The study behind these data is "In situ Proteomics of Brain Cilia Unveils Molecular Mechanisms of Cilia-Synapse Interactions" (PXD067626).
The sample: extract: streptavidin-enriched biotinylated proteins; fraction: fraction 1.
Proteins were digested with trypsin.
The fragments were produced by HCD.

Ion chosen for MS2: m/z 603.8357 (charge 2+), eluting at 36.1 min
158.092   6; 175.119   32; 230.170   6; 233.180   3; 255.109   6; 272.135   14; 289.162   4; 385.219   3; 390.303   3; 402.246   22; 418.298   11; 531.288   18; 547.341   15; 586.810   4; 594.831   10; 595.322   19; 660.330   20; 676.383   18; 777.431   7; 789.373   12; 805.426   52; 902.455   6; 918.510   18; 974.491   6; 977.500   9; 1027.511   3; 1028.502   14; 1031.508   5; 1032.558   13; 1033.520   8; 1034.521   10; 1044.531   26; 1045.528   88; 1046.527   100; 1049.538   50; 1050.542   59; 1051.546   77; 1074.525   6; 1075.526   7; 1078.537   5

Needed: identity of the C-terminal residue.
Arginine [R].

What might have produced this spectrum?
[TMTpro]-LEEEINR (prob. 99%)

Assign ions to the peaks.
[(158.092, "y1-NH3"), (175.119, "y1"), (272.135, "y2-NH3"), (289.162, "y2"), (385.219, "y3-NH3"), (390.303, "a1"), (402.246, "y3"), (418.298, "b1"), (531.288, "y4"), (547.341, "b2"), (594.831, "parent-H2O++"), (595.322, "parent-NH3++"), (660.330, "y5"), (676.383, "b3"), (777.431, "a4"), (789.373, "y6"), (805.426, "b4"), (918.510, "b5"), (1032.558, "b6")]

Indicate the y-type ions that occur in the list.
y1, y2, y3, y4, y5 and y6.

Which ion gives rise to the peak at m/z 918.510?
Ion: b5. m/z: 918.510. Corresponds to the first 5 residues (LEEEI), charge 1+.